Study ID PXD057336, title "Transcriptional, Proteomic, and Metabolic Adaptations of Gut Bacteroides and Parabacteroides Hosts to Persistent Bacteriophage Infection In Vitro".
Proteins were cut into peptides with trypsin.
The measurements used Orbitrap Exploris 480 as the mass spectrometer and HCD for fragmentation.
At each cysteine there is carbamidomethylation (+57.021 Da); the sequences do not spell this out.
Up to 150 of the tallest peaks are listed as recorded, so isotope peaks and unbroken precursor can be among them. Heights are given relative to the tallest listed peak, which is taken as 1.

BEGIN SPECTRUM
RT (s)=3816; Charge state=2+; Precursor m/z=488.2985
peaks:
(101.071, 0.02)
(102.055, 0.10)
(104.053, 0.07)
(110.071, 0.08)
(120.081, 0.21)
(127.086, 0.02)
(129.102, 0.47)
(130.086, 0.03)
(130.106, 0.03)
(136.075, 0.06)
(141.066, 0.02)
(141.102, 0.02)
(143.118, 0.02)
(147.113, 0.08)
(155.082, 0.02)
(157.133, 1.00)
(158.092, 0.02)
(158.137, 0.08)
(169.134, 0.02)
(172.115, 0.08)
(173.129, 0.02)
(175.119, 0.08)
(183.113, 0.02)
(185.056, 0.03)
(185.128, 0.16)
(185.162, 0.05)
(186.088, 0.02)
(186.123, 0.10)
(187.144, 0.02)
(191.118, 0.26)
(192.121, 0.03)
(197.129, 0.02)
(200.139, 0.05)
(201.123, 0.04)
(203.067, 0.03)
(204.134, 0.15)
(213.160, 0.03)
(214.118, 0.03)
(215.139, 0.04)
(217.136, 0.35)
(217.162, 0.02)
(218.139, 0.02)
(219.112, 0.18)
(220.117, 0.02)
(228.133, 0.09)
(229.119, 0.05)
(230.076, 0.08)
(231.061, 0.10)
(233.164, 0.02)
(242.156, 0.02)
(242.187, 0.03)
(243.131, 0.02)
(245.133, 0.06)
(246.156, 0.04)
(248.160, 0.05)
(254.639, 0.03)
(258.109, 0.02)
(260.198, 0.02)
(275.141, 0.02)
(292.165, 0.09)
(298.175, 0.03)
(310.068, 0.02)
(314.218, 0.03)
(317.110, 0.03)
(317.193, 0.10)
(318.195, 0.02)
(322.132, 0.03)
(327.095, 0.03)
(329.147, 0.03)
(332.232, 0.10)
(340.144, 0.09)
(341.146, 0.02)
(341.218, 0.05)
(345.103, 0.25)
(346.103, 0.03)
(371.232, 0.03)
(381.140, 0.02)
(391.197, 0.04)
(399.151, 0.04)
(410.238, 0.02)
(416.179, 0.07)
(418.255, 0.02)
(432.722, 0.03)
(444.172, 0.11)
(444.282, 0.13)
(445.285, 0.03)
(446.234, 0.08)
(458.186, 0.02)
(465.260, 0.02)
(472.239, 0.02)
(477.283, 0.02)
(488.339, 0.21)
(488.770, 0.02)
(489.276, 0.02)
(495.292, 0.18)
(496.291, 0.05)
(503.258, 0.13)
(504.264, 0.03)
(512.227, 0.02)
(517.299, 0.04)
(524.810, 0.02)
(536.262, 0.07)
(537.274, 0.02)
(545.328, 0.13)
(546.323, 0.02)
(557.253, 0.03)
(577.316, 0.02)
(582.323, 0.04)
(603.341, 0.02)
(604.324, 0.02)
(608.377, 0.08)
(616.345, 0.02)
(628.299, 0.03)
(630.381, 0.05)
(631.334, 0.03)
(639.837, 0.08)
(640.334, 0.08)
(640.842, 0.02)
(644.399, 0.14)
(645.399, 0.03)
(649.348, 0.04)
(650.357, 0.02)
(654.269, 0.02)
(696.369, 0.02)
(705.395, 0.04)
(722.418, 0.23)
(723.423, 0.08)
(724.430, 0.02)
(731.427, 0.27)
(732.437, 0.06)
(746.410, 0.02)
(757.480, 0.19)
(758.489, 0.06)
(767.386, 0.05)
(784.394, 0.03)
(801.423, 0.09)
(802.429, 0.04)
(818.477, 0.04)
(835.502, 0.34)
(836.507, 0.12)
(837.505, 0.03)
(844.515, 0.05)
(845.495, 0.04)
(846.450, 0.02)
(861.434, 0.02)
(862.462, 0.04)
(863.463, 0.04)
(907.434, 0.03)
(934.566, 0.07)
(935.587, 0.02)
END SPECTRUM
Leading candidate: AFLVTPVTK
Assignment confidence: secure
Lower-ranked matches: none close
Mods: none | Chemical formula: C47H78N10O12 | Error: +2.4 ppm | Share of listed intensity explained: 20% | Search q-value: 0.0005 | Precursor neutral mass: 974.582 Da
Peak assignments:
mz,ion
129.102,y1-H2O
191.118,a2
120.081,F immonium
757.480,y7
219.112,b2
644.399,y6
444.282,y4
545.328,y5
147.113,y1
758.489,y7 iso1
248.160,y2
445.285,y4 iso1
130.086,y1-NH3
130.106,y1-H2O iso1
645.399,y6 iso1
192.121,a2 iso1
220.117,b2 iso1
Probable second peptide in the scan: AMHPVLEELKGQIGEAAR, 4+, precursor 488.01. Ions: y1 175.119, y2 246.156, y3 317.193, b3 340.144, y4 446.234, y5 503.258, b5 536.262, b6 649.348, y8 801.423, b8 907.434